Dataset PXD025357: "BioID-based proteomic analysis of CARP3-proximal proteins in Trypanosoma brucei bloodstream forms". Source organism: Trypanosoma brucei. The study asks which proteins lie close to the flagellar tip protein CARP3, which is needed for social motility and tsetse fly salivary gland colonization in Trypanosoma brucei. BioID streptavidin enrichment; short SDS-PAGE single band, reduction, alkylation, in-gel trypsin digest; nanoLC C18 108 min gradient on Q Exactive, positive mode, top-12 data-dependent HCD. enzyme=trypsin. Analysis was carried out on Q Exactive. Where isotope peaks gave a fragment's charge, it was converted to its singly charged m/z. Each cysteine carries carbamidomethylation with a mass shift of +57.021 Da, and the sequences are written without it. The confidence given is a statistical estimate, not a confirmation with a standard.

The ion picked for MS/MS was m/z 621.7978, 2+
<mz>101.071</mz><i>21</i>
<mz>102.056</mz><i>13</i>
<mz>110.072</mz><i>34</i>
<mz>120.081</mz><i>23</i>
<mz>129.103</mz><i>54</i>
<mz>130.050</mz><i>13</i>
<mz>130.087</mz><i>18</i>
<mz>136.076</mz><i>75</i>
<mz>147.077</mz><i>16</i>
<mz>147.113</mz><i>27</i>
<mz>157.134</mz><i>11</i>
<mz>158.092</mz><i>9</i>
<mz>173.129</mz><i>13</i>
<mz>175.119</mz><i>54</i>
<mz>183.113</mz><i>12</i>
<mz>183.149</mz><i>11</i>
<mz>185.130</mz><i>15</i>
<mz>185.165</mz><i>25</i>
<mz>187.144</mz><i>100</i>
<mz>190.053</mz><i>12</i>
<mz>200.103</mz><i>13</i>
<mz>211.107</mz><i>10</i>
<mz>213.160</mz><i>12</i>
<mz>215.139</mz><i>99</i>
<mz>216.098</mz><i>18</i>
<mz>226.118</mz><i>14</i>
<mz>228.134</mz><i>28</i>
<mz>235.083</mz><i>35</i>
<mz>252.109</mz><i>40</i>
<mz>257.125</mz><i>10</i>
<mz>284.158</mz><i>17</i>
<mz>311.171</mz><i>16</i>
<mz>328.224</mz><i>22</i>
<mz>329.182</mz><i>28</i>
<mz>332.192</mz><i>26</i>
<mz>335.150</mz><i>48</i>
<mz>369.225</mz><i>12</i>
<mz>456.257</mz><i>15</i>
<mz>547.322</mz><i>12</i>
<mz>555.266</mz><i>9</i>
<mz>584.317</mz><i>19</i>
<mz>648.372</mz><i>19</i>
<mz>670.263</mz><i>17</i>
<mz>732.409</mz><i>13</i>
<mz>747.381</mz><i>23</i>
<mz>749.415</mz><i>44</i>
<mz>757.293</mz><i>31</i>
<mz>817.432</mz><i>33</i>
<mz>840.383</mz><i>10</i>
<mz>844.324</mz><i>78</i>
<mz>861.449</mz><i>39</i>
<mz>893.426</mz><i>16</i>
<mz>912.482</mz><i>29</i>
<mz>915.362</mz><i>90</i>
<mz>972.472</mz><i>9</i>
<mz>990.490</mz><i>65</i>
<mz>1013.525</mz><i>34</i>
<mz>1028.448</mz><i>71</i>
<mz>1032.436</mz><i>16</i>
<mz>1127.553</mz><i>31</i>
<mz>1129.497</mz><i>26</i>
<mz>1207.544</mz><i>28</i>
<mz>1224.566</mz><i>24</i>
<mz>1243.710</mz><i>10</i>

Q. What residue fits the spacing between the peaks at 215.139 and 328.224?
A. Peak-to-peak difference 113.085; matches leucine or isoleucine (L/I), residue mass 113.084.

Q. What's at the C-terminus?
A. Arginine (R)

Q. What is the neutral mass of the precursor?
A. M = (m/z − 1.00728) × 2 = 1241.581 Da.

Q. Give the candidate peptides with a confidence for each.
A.
1) TLLASSGYDCR [90%]

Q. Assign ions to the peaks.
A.
187.144 a(2)
215.139 b(2)
915.362 y(8)
844.324 y(7)
136.076 imm Y
1028.448 y(9)
175.119 y(1)
335.150 y(2)
757.293 y(6)
328.224 b(3)
670.263 y(5)
158.092 y(1)-NH3

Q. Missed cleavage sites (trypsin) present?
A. No site was missed.

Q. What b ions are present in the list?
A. b2 and b3.